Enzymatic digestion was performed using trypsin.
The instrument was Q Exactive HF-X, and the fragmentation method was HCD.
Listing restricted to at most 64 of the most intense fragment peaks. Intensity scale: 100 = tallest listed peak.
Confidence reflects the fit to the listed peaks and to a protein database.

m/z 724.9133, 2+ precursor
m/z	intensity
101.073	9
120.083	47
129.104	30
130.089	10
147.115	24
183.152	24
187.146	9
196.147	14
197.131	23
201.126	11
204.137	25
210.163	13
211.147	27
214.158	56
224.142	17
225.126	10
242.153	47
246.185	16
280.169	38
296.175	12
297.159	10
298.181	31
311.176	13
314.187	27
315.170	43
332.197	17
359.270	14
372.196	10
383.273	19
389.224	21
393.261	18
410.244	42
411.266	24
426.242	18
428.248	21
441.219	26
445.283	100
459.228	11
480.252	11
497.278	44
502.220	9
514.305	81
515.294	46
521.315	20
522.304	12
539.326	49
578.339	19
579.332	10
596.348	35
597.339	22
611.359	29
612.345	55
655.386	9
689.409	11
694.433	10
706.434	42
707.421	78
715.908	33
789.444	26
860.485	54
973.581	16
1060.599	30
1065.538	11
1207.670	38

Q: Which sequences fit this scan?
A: QLFSLASDEVIVK
Est. probability: 99%
Other possibilities: none

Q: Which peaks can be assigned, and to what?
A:
a1 101.073
imm(F) 120.083
y1-H2O 129.104
y1-NH3 130.089
y1 147.115
a2 214.158
b2-H2O 224.142
b2-NH3 225.126
b2 242.153
y2 246.185
y3 359.270
b3-NH3 372.196
b3 389.224
b4-NH3 459.228
precursor-H2O^2 715.908
y7 789.444
y8 860.485
y10 1060.599
y11 1207.670

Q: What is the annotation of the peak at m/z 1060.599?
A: The peak at m/z 1060.599 is the ion y10, which here means the last 10 residues (SLASDEVIVK), charge 1+.

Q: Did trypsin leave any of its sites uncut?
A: Zero.

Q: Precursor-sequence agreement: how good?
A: The mass error is +13.7 ppm, as the calculated m/z is 724.9034.